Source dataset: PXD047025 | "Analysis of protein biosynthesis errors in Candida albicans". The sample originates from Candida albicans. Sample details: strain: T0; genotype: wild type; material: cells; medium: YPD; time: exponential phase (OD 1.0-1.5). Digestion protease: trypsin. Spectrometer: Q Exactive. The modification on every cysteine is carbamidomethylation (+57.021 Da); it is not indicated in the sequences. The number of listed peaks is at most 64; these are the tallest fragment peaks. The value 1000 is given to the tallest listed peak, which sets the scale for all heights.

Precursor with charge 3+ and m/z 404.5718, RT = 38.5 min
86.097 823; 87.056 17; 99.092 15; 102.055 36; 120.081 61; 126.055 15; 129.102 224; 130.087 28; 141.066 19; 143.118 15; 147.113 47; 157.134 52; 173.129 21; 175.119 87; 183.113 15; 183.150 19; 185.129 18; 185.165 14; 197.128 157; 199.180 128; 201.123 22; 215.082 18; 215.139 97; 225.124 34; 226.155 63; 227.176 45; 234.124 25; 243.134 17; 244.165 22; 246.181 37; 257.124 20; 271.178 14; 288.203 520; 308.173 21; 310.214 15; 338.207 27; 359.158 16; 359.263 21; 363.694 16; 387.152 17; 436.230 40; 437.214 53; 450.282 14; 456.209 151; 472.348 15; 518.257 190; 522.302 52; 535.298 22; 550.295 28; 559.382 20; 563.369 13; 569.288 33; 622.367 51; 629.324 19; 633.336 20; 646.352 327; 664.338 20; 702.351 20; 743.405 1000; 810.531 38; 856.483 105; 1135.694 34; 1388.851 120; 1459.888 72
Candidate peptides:
- ELLLPKDDIR [99%]
Chemical formula: C54H94N14O17; Error: +1.2 ppm; Matched intensity: 70%; Backbone bonds with an ion: 7 of 9; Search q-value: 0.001; Protein: Large ribosomal subunit protein uL5m (CAALFM_C207680WA, A0A1D8PHY2); Position in protein: 43-52; Taxon: Candida albicans; Residues the ladder does not order: E1-L2
Annotation:
743.41	y6
86.10	Imm-L/I
288.20	y2
646.35	y5
518.26	y4
456.21	PKDD internal
199.18	LL-28 internal
856.48	y7
215.14	a2
175.12	y1
226.16	PK internal
227.18	LL internal
102.06	a1
225.12	b2-18
338.21	b3-18
629.32	y5-17
243.13	b2
363.69	y6-17^2
359.16	KDD internal
271.18	y2-17